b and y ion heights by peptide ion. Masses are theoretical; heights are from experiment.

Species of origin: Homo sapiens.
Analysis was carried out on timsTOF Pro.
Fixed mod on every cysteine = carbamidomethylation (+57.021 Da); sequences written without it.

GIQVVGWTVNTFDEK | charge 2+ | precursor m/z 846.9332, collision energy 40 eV
299.1714 56 b3
391.1823 56 y3
398.2398 100 b4
497.3082 43 b5
538.2507 33 y4
554.3297 38 b6
639.2985 62 y5
740.4090 29 b7
753.3414 83 y6
841.4567 18 b8
852.4098 38 y7
953.4575 33 y8
1054.5680 49 b10
1139.5367 50 y9
1155.6157 5 b11
1196.5582 62 y10
1295.6266 65 y11
1394.6951 32 y12
1522.7537 28 y13
1546.7537 14 b14

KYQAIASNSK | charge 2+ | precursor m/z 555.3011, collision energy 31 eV
234.1448 35 y2
348.1877 37 y3
420.2242 48 b3
435.2198 30 y4
491.2613 47 b4
506.2569 35 y5
604.3453 37 b5
619.3409 47 y6
675.3824 30 b6
690.3781 100 y7
762.4145 36 b7
818.4366 26 y8
876.4574 33 b8
981.5000 36 y9

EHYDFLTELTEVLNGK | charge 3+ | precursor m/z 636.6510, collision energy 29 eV
318.1772 46 y3
430.1721 31 b3
431.2613 100 y4
530.3297 61 y5
625.2904 59 b10^2+
659.3723 51 y6
692.2675 41 b5
760.4199 81 y7
805.3515 40 b6
873.5040 34 y8
906.3992 60 b7
1002.5466 26 y9
1035.4418 11 b8
1148.5259 10 b9

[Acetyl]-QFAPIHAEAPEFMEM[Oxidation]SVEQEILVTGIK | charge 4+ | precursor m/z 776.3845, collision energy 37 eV
372.2549 100 y7^2+
418.2660 66 y4
517.3344 63 y5
630.4185 86 y6
658.3770 48 y12^2+
743.5026 78 y7
872.5452 62 y8
1000.6037 78 y9
1048.5182 38 y18^2+
1129.6464 73 y10
1315.7467 55 y12

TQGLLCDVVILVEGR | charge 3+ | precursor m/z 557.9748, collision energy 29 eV
343.7134 100 y6^2+
361.1830 75 y3
400.2191 52 b4
460.2514 77 y4
573.3355 76 y5
673.3338 30 b6
686.4196 93 y6
785.4880 73 y7
788.3607 66 b7
887.4291 60 b8
986.4976 61 b9